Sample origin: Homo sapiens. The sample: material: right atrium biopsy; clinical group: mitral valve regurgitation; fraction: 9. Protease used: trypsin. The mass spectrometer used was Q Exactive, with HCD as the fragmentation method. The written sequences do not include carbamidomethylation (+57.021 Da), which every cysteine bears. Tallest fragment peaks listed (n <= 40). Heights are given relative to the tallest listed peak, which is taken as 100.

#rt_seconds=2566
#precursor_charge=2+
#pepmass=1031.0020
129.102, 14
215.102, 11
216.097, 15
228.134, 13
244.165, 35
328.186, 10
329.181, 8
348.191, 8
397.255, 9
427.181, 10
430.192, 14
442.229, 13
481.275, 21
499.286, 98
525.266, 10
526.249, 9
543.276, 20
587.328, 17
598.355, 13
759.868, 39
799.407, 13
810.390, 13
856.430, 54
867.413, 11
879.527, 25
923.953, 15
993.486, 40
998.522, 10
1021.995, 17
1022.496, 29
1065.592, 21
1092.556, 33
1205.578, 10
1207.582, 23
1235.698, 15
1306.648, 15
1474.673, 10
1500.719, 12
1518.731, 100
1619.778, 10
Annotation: {"y3 +HLK": 397.26, "y4 +W(+3.99)": 587.33, "y6 +PD": 799.41, "y7 +G": 856.43, "y8 +H": 993.49, "y9 +V": 1092.56, "y10 +D": 1207.58, "y11 +V": 1306.65, "y13 +PD": 1518.73, "y13++": 759.87, "y14 +T": 1619.78, "y14++": 810.39, "y15++ +N": 867.41, "y16++ +I": 923.95, "b2 +VD": 215.10, "b3 +I": 328.19, "b4 +N": 442.23, "b5 +T": 543.28, "b11": 1205.58, "b14 +GPD": 1474.67, "y1-H2O": 129.10, "y13-H2O": 1500.72, "b5-H2O": 525.27, "b5-NH3": 526.25, "precursor-H2O++": 1022.00, "precursor-NH3++": 1022.50, "internal-NT": 216.10, "internal-IN": 228.13, "internal-INT": 329.18, "internal-PDVD": 427.18}
ID: VDINTPDVDVHGPDW(+3.99)HLK (prob. 90%)
Modifications: oxidation to kynurenine on W15
Precursor mass error: -3.3 ppm
Bonds covered: 12 of 17
Protein match: Neuroblast differentiation-associated protein AHNAK (AHNAK, Q09666)
Residues: 4762-4779
Taxon: Homo sapiens
Measured neutral mass: 2059.989 Da